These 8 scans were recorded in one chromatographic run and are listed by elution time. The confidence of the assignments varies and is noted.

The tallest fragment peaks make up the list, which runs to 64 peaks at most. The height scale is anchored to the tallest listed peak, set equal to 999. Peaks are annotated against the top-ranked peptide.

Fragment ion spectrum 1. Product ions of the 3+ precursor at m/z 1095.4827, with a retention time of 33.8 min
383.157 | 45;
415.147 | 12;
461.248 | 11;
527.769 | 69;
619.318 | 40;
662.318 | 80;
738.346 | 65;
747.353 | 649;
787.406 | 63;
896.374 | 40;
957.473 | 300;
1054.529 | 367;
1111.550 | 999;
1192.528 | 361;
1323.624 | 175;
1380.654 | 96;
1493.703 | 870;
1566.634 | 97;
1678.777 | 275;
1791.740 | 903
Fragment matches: {"y4": 461.248, "y6": 619.318, "y8": 787.406, "y10": 957.473, "y11": 1054.529, "y11^2": 527.769, "y12": 1111.550, "y14": 1323.624, "y14^2": 662.318, "y15": 1380.654, "y16": 1493.703, "y16^2": 747.353, "y18": 1678.777, "b14": 1192.528, "b20": 1791.740, "b20^2": 896.374, "y16-H2O^2": 738.346, "internal P(ox)GPD": 383.157, "internal DP(ox)GE": 415.147}
Possible sequences:
1) GPAGPP(ox)GGP(ox)GDKGDP(ox)GEDGQP(ox)GPDGPP(ox)GPAGTTGQR (0.25)
2) something else (0.75)

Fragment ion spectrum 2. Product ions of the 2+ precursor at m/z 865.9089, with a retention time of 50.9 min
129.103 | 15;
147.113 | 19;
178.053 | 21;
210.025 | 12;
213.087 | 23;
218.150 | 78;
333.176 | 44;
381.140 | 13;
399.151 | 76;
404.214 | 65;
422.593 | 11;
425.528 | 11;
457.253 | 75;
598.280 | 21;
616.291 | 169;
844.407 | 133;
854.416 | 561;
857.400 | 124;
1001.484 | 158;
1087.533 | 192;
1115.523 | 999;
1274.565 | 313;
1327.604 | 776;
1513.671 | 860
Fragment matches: {"y1": 147.113, "y2": 218.150, "y3": 333.176, "y4": 404.214, "y6": 616.291, "y12": 1274.565, "b4": 457.253, "b8": 854.416, "b9": 1001.484, "b10": 1115.523, "b12": 1327.604, "b14": 1513.671, "y1-H2O": 129.103, "y6-H2O": 598.280, "a10": 1087.533, "precursor-NH3^2": 857.400, "internal PD": 213.087, "internal PDAD": 399.151}
Possible sequences:
1) (carb)-GTVRPANDFNPDADAK (0.85)
2) something else (0.15)
Molecular formula: C72H111N23O27 | Explained intensity: 96%

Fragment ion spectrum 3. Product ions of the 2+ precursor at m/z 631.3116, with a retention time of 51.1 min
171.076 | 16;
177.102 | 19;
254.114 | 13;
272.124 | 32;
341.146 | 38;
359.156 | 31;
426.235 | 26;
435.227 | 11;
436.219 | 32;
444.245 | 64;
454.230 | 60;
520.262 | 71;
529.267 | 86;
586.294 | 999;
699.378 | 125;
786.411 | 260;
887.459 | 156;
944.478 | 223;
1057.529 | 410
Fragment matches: {"y6": 586.294, "y7": 699.378, "y8": 786.411, "y9": 887.459, "y10": 944.478, "y11": 1057.529, "y11^2": 529.267, "y9-H2O^2": 435.227, "y11-H2O^2": 520.262, "a2": 177.102, "internal P(ox)G": 171.076, "internal P(ox)GT-H2O": 254.114, "internal P(ox)GT": 272.124, "internal P(ox)GTS": 359.156}
Possible sequences:
1) GFP(ox)GTSLP(ox)GPSGR (0.70)
2) something else (0.30)

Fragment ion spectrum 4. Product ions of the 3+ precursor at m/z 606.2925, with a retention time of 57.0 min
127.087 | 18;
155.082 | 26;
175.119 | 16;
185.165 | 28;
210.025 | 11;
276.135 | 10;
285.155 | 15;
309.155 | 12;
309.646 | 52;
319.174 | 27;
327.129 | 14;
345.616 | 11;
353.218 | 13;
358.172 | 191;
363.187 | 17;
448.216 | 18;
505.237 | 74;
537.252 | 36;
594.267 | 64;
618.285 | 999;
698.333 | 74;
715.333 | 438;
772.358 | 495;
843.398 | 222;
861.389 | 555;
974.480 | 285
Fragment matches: {"y1": 175.119, "y3": 319.174, "y4": 448.216, "y5": 505.237, "y6": 618.285, "y6^2": 309.646, "y7": 715.333, "y7^2": 358.172, "y8": 772.358, "y9": 843.398, "b2": 155.082, "b4": 309.155, "b6": 537.252, "b7": 594.267, "b10": 861.389, "b11": 974.480, "a2": 127.087}
Possible sequences:
1) GPPGPMGPP(ox)GLAGPP(ox)GESGR (0.70)
2) something else (0.30)

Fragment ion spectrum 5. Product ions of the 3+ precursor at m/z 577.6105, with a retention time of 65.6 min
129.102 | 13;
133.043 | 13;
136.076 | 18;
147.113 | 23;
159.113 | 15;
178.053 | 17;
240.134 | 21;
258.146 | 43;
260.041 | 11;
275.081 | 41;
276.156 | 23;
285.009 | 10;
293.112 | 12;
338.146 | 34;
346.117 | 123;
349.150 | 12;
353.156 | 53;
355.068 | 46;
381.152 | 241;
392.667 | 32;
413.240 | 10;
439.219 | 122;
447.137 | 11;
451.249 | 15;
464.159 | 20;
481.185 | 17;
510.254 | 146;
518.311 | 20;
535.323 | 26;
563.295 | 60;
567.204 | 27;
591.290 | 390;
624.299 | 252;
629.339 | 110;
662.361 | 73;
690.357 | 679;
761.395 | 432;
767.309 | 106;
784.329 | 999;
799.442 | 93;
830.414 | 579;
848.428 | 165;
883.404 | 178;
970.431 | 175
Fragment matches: {"y1": 147.113, "y2": 276.156, "y3": 439.219, "y4": 510.254, "y5": 624.299, "y6": 784.329, "y6^2": 392.667, "y7": 883.404, "y8": 970.431, "b3": 381.152, "b5": 591.290, "b6": 690.357, "b7": 761.395, "b8": 848.428, "y1-H2O": 129.102, "y2-H2O": 258.146, "y6-NH3": 767.309, "b8-H2O": 830.414, "a3": 353.156, "a5": 563.295, "a6": 662.361, "internal C(cam)N": 275.081, "internal YE": 293.112, "internal C(cam)NA": 346.117, "internal NAY": 349.150, "immonium C(cam)": 133.043, "immonium Y": 136.076}
Possible sequences:
1) (carb)-EAHPLVASVC(cam)NAYEK (0.85)
2) something else (0.15)
Molecular formula: C74H115N21O25S | Explained intensity: 91%

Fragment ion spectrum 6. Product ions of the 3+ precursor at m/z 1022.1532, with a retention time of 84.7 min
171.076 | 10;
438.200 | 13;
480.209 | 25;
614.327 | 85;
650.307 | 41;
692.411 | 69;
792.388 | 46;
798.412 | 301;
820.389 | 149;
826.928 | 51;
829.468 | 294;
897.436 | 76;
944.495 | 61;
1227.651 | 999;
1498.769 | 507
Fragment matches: {"y6": 692.411, "y7": 829.468, "y8": 944.495, "y11": 1227.651, "y11^2": 614.327, "y14": 1498.769, "y15^2": 798.412, "y16^2": 826.928, "internal P(ox)G": 171.076, "internal P(ox)GPP(ox)G": 438.200, "internal PP(ox)GPD": 480.209}
Possible sequences:
1) GFP(ox)GPP(ox)GPDGLP(ox)GSMGPP(ox)GTPSVDHGFLVTR (0.30)
2) something else (0.70)

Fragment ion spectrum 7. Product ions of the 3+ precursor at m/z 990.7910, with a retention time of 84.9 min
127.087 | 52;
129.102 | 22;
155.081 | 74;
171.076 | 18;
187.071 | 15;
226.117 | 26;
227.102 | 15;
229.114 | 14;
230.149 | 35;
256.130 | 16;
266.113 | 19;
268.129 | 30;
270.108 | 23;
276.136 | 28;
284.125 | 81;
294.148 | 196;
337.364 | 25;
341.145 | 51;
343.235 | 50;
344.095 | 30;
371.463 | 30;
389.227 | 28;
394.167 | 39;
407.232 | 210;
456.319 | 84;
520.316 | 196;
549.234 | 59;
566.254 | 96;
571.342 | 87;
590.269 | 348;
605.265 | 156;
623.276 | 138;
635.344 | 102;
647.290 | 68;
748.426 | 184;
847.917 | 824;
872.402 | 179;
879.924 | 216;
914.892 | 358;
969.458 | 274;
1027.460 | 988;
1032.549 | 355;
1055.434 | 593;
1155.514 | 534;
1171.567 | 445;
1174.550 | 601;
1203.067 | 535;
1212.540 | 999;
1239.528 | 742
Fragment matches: {"y2": 294.148, "y3": 407.232, "y4": 520.316, "y5": 635.344, "y6": 748.426, "y15^2": 879.924, "y21^2": 1174.550, "y22^2": 1203.067, "b2": 155.081, "b3": 284.125, "b4": 341.145, "b6": 566.254, "b7": 623.276, "b11": 1027.460, "b12": 1155.514, "b13": 1212.540, "b21^2": 1055.434, "y1-H2O": 129.102, "y2-CH4SO": 230.149, "y2-H2O": 276.136, "y3-CH4SO": 343.235, "y4-CH4SO": 456.319, "y5-CH4SO": 571.342, "y15-CH4SO^2": 847.917, "b3-H2O": 266.113, "b6-NH3": 549.234, "b7-H2O": 605.265, "b10-H2O": 872.402, "a2": 127.087, "a3": 256.130, "precursor-CH4SO^3": 969.458, "internal P(ox)G": 171.076, "internal EG": 187.071, "internal PQ": 226.117, "internal PE": 227.102, "internal GPP(ox)": 268.129, "internal GPD": 270.108, "internal PP(ox)GHQG": 590.269}
Possible sequences:
1) GPEGPQGPP(ox)GHQGPP(ox)GPDEC(cam)EILDIIM(ox)K (0.60)
2) something else (0.40)

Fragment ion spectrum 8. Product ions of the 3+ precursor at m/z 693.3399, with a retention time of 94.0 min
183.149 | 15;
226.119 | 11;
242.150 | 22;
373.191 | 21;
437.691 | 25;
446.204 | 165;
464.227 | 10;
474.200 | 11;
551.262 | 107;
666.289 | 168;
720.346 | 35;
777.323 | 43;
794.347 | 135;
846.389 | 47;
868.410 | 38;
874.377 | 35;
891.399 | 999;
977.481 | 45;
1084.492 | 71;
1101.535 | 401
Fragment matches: {"y4": 464.227, "y5": 551.262, "y6": 666.289, "y7": 794.347, "y8": 891.399, "y8^2": 446.204, "y10": 1101.535, "b2": 242.150, "b3": 373.191, "b9": 977.481, "y7-NH3": 777.323, "y8-NH3": 874.377, "y8-NH3^2": 437.691, "internal PQ": 226.119}
Possible sequences:
1) IQMLSFAGEPLPQN(deam)SSMAR (0.90)
Molecular formula: C89H144N24O29S2 | Explained intensity: 91%

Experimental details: Source species: Homo sapiens. Recorded for this sample: clinical group: ovarian cancer metastasis; extract: ECM enrichment, urea solubilization, trypsin digest. Digest: trypsin. The instrument used was Q Exactive.